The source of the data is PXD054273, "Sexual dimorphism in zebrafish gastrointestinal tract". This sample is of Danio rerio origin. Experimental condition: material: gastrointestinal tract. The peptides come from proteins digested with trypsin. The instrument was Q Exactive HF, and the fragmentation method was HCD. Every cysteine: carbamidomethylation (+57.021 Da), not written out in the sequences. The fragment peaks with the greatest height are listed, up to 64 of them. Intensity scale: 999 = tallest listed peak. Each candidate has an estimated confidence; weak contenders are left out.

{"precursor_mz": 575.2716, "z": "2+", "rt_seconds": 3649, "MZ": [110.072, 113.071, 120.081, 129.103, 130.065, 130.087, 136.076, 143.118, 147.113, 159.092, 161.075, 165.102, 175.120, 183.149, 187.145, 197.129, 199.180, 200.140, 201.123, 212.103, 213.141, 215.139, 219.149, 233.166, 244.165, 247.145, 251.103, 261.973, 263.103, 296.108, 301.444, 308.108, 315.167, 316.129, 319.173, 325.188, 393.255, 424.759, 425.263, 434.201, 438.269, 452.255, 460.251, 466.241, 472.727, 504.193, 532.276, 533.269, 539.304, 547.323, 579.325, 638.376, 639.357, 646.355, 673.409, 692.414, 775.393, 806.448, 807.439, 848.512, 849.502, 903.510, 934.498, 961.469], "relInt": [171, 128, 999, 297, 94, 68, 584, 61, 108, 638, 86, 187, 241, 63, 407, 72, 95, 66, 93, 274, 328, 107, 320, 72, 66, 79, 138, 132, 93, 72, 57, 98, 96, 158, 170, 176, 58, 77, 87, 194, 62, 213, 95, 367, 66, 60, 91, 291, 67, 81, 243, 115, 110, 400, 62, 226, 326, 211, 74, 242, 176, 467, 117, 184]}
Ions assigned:
175.12	y1+
319.17	y3+
434.20	y4+
533.27	y5+
646.36	y6+
775.39	y7+
961.47	y8+
504.19	b4+
315.17	y6-NH3++
472.73	y8-NH3++
161.08	a2+
159.09	imm. W
Putative peptide: GMWELVDSGR
Confidence in the match: 99%
Also possible: n/a
Modifications: none | Molecular formula: C49H76N14O16S | Error: +0.2 ppm | Protein match: Phospholipase B1, membrane-associated isoform X1 (plb1, A0AC58HRP9) | Residues: 553-562 | Species: Danio rerio | Residues whose order the peaks leave open: G1-M2, S8-G9